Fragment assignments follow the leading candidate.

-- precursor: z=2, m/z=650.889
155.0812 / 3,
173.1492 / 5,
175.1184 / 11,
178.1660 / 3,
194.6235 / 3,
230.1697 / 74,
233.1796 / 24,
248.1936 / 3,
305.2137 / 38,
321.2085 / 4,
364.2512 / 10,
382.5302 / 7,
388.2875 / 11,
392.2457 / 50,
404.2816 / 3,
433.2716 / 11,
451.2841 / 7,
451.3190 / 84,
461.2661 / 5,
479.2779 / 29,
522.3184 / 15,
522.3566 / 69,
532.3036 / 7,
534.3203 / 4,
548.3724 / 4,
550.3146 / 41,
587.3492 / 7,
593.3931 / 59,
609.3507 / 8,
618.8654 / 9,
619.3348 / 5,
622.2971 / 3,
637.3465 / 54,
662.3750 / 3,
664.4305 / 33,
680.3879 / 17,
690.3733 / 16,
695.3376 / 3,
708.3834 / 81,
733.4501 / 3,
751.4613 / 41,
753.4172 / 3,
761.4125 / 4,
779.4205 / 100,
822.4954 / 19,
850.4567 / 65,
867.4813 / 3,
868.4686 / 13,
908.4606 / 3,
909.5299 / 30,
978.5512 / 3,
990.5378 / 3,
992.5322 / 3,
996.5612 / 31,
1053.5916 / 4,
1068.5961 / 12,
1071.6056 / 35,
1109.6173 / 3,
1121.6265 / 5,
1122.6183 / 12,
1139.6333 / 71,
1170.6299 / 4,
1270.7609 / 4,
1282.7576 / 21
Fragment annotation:
- 451.3190: y1+ +K[TMTpro]
- 522.3566: y2+ +A
- 593.3931: y3+ +A
- 664.4305: y4+ +A
- 751.4613: y5+ +S
- 822.4954: y6+ +A
- 909.5299: y7+ +S
- 392.2457: b1+ +[TMTpro]-S
- 479.2779: b2+ +S
- 550.3146: b3+ +A
- 637.3465: b4+ +S
- 708.3834: b5+ +A
- 779.4205: b6+ +A
- 850.4567: b7+ +A
- 733.4501: y5-H2O+
- 461.2661: b2-H2O+
- 532.3036: b3-H2O+
- 619.3348: b4-H2O+
- 690.3733: b5-H2O+
- 761.4125: b6-H2O+
- 364.2512: a1+
- 451.2841: a2+
- 522.3184: a3+
- 609.3507: a4+
- 680.3879: a5+
- 305.2137: tag ion
Peptide: [TMTpro]-SSASAAAK[TMTpro], firm
Elemental formula: C43[13C]14H99N11[15N]4O18
Calculated monoisotopic mass: 1299.7644 Da
Matched intensity: 68%
Bond coverage: 7 of 7
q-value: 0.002
Protein match: Hydroxyacyl-coenzyme A dehydrogenase, mitochondrial (Hadh, Q61425)
Observed mass: 1299.763 Da
Order taken from the database: none

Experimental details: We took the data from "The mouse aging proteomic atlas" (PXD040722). Organism: Mus musculus. Conditions of this sample: strain: C57BL/6J; genotype: wild type; mixed in run: ages 6, 15, 24 and 30 months. Protein cleavage by trypsin. Mass spectrometer: Orbitrap Fusion Lumos.